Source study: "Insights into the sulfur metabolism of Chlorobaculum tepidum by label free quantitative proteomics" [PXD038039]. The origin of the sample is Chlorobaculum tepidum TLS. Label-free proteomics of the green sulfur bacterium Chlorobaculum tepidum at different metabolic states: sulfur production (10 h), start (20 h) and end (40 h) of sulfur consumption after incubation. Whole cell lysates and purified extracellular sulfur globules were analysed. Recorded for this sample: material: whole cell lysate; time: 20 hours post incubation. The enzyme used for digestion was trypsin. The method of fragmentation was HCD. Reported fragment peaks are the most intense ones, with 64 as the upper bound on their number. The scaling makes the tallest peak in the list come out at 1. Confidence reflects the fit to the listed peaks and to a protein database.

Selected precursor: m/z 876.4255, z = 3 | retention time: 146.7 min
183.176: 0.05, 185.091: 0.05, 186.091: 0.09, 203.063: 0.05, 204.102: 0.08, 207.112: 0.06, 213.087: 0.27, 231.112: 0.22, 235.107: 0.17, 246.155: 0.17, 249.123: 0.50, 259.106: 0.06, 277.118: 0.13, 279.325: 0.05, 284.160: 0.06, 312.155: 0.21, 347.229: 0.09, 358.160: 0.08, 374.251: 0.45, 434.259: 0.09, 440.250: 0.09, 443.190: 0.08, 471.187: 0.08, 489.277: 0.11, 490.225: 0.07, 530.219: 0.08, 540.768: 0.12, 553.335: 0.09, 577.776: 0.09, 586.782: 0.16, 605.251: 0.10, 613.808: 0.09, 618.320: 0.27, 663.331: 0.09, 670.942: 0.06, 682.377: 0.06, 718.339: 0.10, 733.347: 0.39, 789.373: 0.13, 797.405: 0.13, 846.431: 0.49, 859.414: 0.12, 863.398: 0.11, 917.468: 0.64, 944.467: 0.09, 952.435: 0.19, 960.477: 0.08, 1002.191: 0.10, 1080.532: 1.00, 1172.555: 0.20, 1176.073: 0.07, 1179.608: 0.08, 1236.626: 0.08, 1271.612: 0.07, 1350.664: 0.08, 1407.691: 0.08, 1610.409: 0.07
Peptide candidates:
* EFPDVKLEDFGNGVYALDEDARK - 99%
PTMs: none | Formula: C117H175N29O40 | Error: -0.2 ppm | Cleavages seen: 12 of 22 | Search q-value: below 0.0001 | Species: Chlorobaculum tepidum
Assignments: 374.251 y3, 489.277 y4, 618.320 y5, 733.347 y6, 846.431 y7, 917.468 y8, 1080.532 y9, 540.768 y9++, 1179.608 y10, 1236.626 y11, 1350.664 y12, 1407.691 y13, 1176.073 y21++, 277.118 b2, 259.106 b2-H2O, 471.187 b4-H2O, 249.123 a2, 185.091 int PD-CO, 207.112 int YA-CO, 213.087 int PD, 235.107 int YA, 312.155 int PDV, 358.160 int LED, 440.250 int PDVK, 553.335 int PDVKL, 682.377 int PDVKLE